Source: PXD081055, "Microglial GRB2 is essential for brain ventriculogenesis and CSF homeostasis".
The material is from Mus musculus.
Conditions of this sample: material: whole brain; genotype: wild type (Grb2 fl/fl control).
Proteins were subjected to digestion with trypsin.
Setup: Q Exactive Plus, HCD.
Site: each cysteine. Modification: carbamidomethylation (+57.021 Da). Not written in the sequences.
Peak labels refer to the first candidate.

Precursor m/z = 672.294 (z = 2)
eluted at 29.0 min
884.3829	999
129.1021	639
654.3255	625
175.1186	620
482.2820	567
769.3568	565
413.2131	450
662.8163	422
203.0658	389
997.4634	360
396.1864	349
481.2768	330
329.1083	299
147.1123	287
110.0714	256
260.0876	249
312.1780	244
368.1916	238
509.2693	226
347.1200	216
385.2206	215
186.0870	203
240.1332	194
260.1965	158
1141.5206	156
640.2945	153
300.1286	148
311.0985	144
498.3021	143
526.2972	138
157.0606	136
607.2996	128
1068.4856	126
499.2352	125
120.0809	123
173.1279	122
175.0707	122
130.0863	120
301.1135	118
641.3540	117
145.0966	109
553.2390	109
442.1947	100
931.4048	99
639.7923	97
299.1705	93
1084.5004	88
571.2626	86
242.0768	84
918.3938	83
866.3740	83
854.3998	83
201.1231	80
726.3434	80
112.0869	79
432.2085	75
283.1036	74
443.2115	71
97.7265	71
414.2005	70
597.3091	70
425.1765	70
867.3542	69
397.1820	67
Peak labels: 884.38: y8, 654.33: y6, 175.12: y1, 482.28: y4, 769.36: y7, 203.07: b2, 997.46: y9, 329.11: b4-H2O, 110.07: imm. H, 260.09: b3, 312.18: y2, 347.12: b4, 1141.52: y11, 499.24: y9^2, 173.13: SL-CO internal, 175.07: a2, 442.19: b5-H2O, 1084.50: y10, 571.26: y11^2, 242.08: b3-H2O, 866.37: y8-H2O, 201.12: SL internal, 112.09: imm. R-NH3, 597.31: y5, 867.35: y8-NH3
Call: SDGSLDDGDGIHR
Confidence in the match: very strong
PTMs: none; Theoretical neutral mass: 1342.5749 Da; Bond coverage: 10 of 12; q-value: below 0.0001; Observed mass: 1342.573 Da; Residues whose order the peaks leave open: S1-D2, G10-I11